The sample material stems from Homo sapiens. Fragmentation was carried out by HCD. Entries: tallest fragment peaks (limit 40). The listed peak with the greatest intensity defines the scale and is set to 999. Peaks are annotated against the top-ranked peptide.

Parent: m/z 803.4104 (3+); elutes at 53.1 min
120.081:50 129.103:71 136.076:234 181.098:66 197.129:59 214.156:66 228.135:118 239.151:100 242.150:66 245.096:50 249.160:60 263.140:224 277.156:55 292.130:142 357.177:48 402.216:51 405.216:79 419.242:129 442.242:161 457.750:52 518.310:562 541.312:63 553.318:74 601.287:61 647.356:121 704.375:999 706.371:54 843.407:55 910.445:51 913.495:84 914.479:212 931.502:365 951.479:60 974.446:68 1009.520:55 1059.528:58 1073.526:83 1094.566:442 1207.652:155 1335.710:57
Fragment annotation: 263.14 y2 +PF, 419.24 y3 +R, 518.31 y4 +V, 647.36 y5 +E, 704.38 y6 +G, 931.50 y8 +QV, 1094.57 y9 +Y, 1207.65 y10 +L, 1335.71 y11 +Q, 245.10 b2 +M(ox)P, 974.45 b8, 601.29 b10 2+ +VQ, 913.50 y8-H2O, 914.48 y8-NH3, 181.10 b2-CH4SO, 910.45 b8-CH4SO, 1009.52 b9-CH4SO, 214.16 QL-CO internal, 228.14 VQ internal, 242.15 QL internal, 249.16 LY-CO internal, 277.16 LY internal, 292.13 YQ internal, 357.18 NEL internal, 405.22 QLY internal, 442.24 GEVR internal, 120.08 imm(F), 136.08 imm(Y)
ID: M(ox)PMNKNELVQLYQVGEVRPF - probable or MPM(ox)NKNELVQLYQVGEVRPF - outside chance
Mods: oxidation on M1 | Molecular formula: C107H170N28O31S2 | Monoisotopic mass: 2407.2028 Da | Mass error: +2.7 ppm | Intensity explained: 86% | Cleavages seen: 11 of 19 | Protein match: Beta-1,4-glucuronyltransferase 1 (B4GAT1, O43505) | Protein positions: 268-287 | Residues whose order the peaks leave open: M1-P2, M3-L8, Q13-V14, P19-F20